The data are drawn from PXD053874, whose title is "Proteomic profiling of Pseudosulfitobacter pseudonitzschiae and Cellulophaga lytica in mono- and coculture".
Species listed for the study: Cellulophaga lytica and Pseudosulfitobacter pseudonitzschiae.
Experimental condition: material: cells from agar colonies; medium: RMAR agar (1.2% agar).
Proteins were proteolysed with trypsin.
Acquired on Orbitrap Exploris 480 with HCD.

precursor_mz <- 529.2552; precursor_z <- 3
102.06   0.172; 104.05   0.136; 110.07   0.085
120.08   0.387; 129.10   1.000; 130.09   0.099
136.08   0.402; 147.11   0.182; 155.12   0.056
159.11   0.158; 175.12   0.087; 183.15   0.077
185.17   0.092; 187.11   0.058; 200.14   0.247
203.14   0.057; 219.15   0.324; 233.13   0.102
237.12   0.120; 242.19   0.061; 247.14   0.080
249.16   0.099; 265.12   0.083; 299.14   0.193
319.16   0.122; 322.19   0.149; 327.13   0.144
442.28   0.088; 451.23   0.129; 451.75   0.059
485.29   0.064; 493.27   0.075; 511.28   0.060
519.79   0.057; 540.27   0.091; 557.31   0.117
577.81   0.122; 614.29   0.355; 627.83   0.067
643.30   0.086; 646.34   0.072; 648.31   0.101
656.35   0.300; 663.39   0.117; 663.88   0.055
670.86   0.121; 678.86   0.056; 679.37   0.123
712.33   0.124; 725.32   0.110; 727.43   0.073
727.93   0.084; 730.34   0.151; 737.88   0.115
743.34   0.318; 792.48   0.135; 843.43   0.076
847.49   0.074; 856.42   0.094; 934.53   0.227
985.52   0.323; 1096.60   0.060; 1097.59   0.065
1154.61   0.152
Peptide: KQEQESLEYEFR
Match confidence: 99%
Modifications: none; Bonds covered: 7 of 11; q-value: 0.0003; Protein: Band 7 protein (Celly_2960, F0RCP5); Position in protein: 190-201
Peak identities:
136.08 → imm. Y
120.08 → b2-H2O^2+
614.29 → y4
743.34 → y5
299.14 → y4-NH3^2+
102.06 → imm. E
730.34 → b6
322.19 → y2
451.23 → y3
712.33 → b6-H2O
725.32 → y5-H2O
856.42 → y6
175.12 → y1
643.30 → b5
843.43 → b7